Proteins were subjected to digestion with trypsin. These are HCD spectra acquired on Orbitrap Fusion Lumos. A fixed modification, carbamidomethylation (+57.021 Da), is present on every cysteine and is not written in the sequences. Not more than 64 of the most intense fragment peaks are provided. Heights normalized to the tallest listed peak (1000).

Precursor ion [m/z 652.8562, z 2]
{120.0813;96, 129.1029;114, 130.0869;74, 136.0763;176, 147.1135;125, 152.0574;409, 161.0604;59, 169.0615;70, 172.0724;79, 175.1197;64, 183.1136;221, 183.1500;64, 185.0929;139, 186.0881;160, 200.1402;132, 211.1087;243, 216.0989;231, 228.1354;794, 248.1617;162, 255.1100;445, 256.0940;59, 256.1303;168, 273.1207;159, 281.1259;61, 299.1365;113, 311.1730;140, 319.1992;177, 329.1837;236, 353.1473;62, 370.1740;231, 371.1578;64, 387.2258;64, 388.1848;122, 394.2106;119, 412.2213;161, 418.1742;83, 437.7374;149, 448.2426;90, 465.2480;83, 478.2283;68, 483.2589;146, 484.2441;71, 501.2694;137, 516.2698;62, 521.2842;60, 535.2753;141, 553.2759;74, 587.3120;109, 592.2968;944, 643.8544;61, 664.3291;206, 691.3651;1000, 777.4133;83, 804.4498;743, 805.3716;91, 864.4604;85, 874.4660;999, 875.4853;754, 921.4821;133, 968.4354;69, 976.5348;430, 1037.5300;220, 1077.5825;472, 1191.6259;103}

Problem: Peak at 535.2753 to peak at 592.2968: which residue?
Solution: The spacing comes out at 57.0215. That corresponds to glycine (G), residue mass 57.0215.

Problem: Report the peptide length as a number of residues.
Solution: Length: 13 residues.

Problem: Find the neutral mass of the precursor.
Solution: M = (m/z − 1.00728) × 2 = 1303.698 Da.

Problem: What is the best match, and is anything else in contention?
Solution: INTTAIVGSEATK
Probability correct: 99%
Lower-ranked matches: none

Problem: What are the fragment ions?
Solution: y1 +K = 147.1135; y2 +T = 248.1617; y3 +A = 319.1992; y4 +E = 448.2426; y5 +S = 535.2753; y6 +G = 592.2968; y7 +V = 691.3651; y8 +I = 804.4498; y9 +A = 875.4853; y10 +T = 976.5348; y11 +T = 1077.5825; y12 +N = 1191.6259; b2 +IN = 228.1354; b3 +T = 329.1837; b5 +TA = 501.2694; y1-H2O = 129.1029; y1-NH3 = 130.0869; y12-H2O²⁺ = 587.3120; b2-NH3 = 211.1087; b3-H2O = 311.1730; b4-H2O = 412.2213; b5-H2O = 483.2589; b5-NH3 = 484.2441; a2 = 200.1402; p-H2O²⁺ = 643.8544; internal-NT = 216.0989; internal-TTAI = 387.2258; internal-NTTA = 388.1848

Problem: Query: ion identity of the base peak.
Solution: The peak at m/z 691.3651 is the ion y7, which here means the last 7 residues (VGSEATK), charge 1+.

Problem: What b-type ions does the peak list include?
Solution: b2, b3 and b5.

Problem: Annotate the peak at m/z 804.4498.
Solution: At m/z 804.4498 the ion is y8, which denotes the last 8 residues (IVGSEATK), charge 1+.

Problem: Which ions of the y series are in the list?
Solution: y1, y2, y3, y4, y5, y6, y7, y8, y9, y10, y11 and y12.